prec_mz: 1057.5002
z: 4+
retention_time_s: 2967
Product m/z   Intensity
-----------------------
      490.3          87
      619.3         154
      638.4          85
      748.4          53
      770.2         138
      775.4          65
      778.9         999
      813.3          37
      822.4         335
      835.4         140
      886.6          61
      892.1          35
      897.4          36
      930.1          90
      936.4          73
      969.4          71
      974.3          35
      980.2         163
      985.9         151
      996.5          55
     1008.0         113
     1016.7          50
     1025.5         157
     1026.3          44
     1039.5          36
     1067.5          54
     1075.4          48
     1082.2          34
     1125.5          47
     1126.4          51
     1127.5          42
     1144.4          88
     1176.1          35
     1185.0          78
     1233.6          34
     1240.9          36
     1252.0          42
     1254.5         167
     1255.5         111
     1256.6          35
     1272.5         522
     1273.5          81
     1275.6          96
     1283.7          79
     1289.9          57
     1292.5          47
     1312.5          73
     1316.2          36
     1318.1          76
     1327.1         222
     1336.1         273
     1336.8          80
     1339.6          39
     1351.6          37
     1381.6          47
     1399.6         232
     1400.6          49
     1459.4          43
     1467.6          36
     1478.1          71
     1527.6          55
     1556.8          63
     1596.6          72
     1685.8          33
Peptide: NVQQDNSEAGTQPQVQTDAQQTSQSPPSPELTSEENK[TMT6plex] (0.90)
Modified residues: a TMT 6/10/11-plex tag on K37
Calculated mass: 4225.9686 Da
Mass error: +0.7 ppm
Backbone bonds with an ion: 14 of 36
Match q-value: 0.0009
Source protein: Heat shock protein 105 kDa (HSPH1, Q92598)
Species: Homo sapiens
Measured neutral mass: 4225.972 Da
Order not fixed by the main ion series: N1-T11, P13-V15, T17-T22, P26-S28, P29-L31, N36-K37
Assignments:
mz,ion
490.3,y2
619.3,y3
638.4,y9^2
748.4,y4
778.9,y12^2
822.4,y13^2
835.4,y5
886.6,y14^2
930.1,y15^2
936.4,y6
969.4,b9-NH3
1025.5,b10-H2O
1125.5,b21-H2O^2
1126.4,b11-H2O
1144.4,b11
1176.1,b22-H2O^2
1185.0,b22^2
1252.0,y21^2
1254.5,b12-H2O
1272.5,b12
1273.5,b12 M+1
1275.6,y9
1283.7,b24-H2O^2
1292.5,b24^2
1316.2,y22^2
1327.1,b25-H2O^2
1336.1,b25^2
1351.6,b13-H2O
1467.6,b28-H2O^2
1478.1,y25^2
1556.8,y12
1596.6,b15

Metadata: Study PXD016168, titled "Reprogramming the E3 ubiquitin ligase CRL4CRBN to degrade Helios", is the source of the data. The material is from Homo sapiens. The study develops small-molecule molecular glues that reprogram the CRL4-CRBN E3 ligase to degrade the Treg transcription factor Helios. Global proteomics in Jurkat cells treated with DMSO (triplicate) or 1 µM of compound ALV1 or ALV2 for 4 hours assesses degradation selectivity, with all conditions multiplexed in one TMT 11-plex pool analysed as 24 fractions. Sample details: run type: fraction series; strain: Jurkat; material: cells; health: T-cell acute lymphoblastic leukemia cell line; time: 4 hours; tmt channels: vehicle (DMSO) x3, ALV1 1 µM, ALV2 1 µM; fraction: 1. Proteins were cut into peptides with trypsin. Mass spectrometer: Orbitrap Fusion Lumos. Fragmentation method: CID. MS2 resolution: low (0.5 m/z tolerance).